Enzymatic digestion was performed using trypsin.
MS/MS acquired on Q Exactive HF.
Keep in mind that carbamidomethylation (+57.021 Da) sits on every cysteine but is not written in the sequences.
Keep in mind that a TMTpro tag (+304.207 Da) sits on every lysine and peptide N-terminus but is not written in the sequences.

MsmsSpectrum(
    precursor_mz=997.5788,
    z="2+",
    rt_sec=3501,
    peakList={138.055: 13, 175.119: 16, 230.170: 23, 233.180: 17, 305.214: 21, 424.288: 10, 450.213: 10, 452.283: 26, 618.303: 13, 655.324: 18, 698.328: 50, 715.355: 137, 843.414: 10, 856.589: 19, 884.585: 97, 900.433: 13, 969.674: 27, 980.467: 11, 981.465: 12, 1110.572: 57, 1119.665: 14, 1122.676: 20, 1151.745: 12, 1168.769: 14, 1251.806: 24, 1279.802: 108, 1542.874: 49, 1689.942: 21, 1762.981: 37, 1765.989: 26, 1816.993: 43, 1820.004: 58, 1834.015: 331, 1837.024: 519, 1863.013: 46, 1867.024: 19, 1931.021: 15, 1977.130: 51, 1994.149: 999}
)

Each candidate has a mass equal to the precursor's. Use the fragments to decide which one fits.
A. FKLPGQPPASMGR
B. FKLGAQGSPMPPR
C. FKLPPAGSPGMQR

A.

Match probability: 99%
Ions assigned: 1994.149 precursor | 715.355 y7 | 1279.802 b6 | 884.585 b2 | 1110.572 y11 | 698.328 y7-NH3 | 1542.874 y12 | 969.674 a3 | 452.283 b1 | 1251.806 a6 | 305.214 cleaved tag | 856.589 a2 | 175.119 y1 | 618.303 y6 | 900.433 y9 | 981.465 y10-NH3 isotope | 1151.745 b5 | 980.467 y10-NH3 | 450.213 y4 | 843.414 y8 | 424.288 a1